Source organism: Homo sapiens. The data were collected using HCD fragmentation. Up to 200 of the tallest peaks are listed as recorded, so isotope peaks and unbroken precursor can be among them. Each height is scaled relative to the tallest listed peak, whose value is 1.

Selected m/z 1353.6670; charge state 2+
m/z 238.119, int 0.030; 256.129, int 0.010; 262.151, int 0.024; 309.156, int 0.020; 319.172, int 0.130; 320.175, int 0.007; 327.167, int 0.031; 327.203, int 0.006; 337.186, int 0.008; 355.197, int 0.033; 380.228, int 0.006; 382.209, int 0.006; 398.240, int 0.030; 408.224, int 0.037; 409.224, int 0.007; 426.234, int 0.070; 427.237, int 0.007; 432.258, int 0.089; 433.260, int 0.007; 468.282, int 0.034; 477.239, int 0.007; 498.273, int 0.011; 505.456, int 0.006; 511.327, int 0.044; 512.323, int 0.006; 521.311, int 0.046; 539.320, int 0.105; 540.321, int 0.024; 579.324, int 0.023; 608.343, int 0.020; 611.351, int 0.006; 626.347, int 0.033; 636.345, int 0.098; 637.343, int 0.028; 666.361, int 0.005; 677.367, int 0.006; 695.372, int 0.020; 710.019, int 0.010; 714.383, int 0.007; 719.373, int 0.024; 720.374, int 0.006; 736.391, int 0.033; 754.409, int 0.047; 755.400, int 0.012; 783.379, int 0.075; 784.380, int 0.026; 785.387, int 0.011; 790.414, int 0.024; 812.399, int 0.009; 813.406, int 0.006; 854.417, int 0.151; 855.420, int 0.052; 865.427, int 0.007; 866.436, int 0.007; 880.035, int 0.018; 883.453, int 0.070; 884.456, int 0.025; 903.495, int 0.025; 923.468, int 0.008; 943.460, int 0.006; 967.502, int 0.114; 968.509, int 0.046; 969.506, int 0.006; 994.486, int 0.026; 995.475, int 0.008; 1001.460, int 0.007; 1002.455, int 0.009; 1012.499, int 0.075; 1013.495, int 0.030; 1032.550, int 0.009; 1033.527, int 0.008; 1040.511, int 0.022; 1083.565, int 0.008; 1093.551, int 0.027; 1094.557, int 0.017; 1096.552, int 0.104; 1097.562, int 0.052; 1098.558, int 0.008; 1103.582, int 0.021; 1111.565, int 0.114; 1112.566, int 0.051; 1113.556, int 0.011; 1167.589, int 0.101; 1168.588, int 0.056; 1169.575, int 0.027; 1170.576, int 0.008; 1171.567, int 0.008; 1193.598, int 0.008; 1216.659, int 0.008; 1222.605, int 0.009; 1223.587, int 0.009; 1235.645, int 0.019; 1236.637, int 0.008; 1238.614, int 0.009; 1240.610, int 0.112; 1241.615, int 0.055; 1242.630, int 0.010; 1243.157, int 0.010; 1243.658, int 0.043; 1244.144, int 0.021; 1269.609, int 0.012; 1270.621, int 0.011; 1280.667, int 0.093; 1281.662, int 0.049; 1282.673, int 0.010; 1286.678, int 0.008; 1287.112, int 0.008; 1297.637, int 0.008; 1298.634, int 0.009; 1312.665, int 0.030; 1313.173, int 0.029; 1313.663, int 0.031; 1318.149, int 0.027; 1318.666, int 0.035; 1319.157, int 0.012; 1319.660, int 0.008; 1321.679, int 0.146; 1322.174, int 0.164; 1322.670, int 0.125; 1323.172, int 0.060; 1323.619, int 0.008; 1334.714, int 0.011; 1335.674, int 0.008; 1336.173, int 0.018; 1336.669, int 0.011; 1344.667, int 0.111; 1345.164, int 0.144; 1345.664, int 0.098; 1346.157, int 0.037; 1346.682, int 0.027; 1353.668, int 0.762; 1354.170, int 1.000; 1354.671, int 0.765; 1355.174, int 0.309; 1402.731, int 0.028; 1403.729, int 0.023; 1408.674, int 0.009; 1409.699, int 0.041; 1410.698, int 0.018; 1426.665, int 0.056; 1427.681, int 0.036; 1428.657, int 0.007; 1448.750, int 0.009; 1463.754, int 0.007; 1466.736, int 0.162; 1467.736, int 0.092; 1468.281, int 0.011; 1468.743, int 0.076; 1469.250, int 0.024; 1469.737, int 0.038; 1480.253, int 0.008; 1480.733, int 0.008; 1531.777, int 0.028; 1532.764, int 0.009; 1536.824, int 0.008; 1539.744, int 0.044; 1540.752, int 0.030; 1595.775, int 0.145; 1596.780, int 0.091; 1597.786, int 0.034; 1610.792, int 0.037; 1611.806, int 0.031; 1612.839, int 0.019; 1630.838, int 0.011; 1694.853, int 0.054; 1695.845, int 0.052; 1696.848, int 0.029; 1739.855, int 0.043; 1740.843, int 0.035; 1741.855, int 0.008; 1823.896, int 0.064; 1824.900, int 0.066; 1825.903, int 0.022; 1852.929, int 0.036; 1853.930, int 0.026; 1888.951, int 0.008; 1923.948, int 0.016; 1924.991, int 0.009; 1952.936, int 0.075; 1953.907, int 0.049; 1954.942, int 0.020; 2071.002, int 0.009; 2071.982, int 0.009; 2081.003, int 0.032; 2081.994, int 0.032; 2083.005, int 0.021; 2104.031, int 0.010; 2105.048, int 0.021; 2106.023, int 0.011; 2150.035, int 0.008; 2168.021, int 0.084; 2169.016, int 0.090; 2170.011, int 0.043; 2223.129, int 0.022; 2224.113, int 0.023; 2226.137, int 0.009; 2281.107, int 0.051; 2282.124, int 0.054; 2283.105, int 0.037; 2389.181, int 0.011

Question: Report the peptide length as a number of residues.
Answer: 26 residues long.

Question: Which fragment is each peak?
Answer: 262.151 y2 +SR; 319.172 y3 +G; 432.258 y4 +L; 579.324 y5 +F; 636.345 y6 +G; 783.379 y7 +M[Oxidation]; 854.417 y8 +A; 967.502 y9 +L; 1096.552 y10 +E; 1167.589 y11 +A; 1280.667 y12 +L; 1409.699 y13 +E; 1466.736 y14 +G; 1595.775 y15 +E; 1694.853 y16 +V; 1823.896 y17 +E; 1952.936 y18 +E; 2081.003 y19 +Q; 2168.021 y20 +S; 2281.107 y21 +L; 1269.609 y24^2 +GTV; 1318.149 y25^2 +P; 327.167 b4; 426.234 b5 +V; 539.320 b6 +L; 626.347 b7 +S; 754.409 b8 +Q; 883.453 b9 +E; 1012.499 b10 +E; 1111.565 b11 +V; 1240.610 b12 +E; 1297.637 b13 +G; 1426.665 b14 +E; 1539.744 b15 +L; 1610.792 b16 +A; 1739.855 b17 +E; 1852.929 b18 +L; 1923.948 b19 +A; 2071.002 b20 +M[Oxidation]; 1032.550 y10-CH4SO; 1103.582 y11-CH4SO; 1402.731 y14-CH4SO; 1531.777 y15-CH4SO; 1630.838 y16-CH4SO; 2104.031 y20-CH4SO; 2150.035 y20-H2O; 309.156 b4-H2O; 408.224 b5-H2O; 521.311 b6-H2O; 608.343 b7-H2O; 736.391 b8-H2O; 865.427 b9-H2O; 994.486 b10-H2O; 995.475 b10-NH3; 1093.551 b11-H2O; 1222.605 b12-H2O; 1223.587 b12-NH3; 1408.674 b14-H2O; 398.240 a5; 511.327 a6; 1083.565 a11; 1321.679 p-CH4SO^2; 1344.667 p-H2O^2; 1353.668 p^2; 238.119 internal-PGT-H2O; 256.129 internal-PGT; 355.197 internal-PGTV; 468.282 internal-PGTVL; 320.175 y3 M+1; 409.224 b5-H2O M+1; 427.237 b5 M+1; 433.260 y4 M+1; 540.321 b6 M+1; 637.343 y6 M+1; 784.380 y7 M+1; 785.387 y7 M+2; 855.420 y8 M+1; 866.436 b9-H2O M+1; 884.456 b9 M+1; 968.509 y9 M+1; 969.506 y9 M+2; 1013.495 b10 M+1; 1094.557 b11-H2O M+1; 1097.562 y10 M+1; 1098.558 y10 M+2; 1112.566 b11 M+1; 1168.588 y11 M+1; 1241.615 b12 M+1; 1242.630 b12 M+2; 1281.662 y12 M+1; 1282.673 y12 M+2; 1298.634 b13 M+1; 1322.174 p-CH4SO^2 M+1; 1322.670 p-CH4SO^2 M+2; 1323.172 p-CH4SO^2 M+3; 1345.164 p-H2O^2 M+1; 1345.664 p-H2O^2 M+2; 1346.157 p-H2O^2 M+3; 1354.170 p^2 M+1; 1354.671 p^2 M+2; 1355.174 p^2 M+3; 1403.729 y14-CH4SO M+1; 1410.698 y13 M+1; 1467.736 y14 M+1; 1468.743 y14 M+2; 1469.737 y14 M+3; 1540.752 b15 M+1; 1596.780 y15 M+1; 1597.786 y15 M+2; 1611.806 b16 M+1; 1695.845 y16 M+1; 1696.848 y16 M+2; 1824.900 y17 M+1; 1825.903 y17 M+2; 1853.930 b18 M+1; 2081.994 y19 M+1; 2083.005 y19 M+2; 2105.048 y20-CH4SO M+1; 2169.016 y20 M+1; 2170.011 y20 M+2; 2282.124 y21 M+1

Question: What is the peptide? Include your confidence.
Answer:
- APGTVLSQEEVEGELAELAM[Oxidation]GFLGSR (confidence 99%)

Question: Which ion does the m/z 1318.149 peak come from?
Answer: Ion: y25^2. m/z: 1318.149. Corresponds to the last 25 residues (PGTVLSQEEVEGELAELAMGFLGSR), charge 2+.

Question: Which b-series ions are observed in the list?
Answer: b4, b5, b6, b7, b8, b9, b10, b11, b12, b13, b14, b15, b16, b17, b18, b19 and b20.

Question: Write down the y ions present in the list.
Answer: y2, y3, y4, y5, y6, y7, y8, y9, y10, y11, y12, y13, y14, y15, y16, y17, y18, y19, y20, y21, y24 and y25.

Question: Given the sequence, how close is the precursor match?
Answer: Calc. m/z 1353.6682, error -0.9 ppm.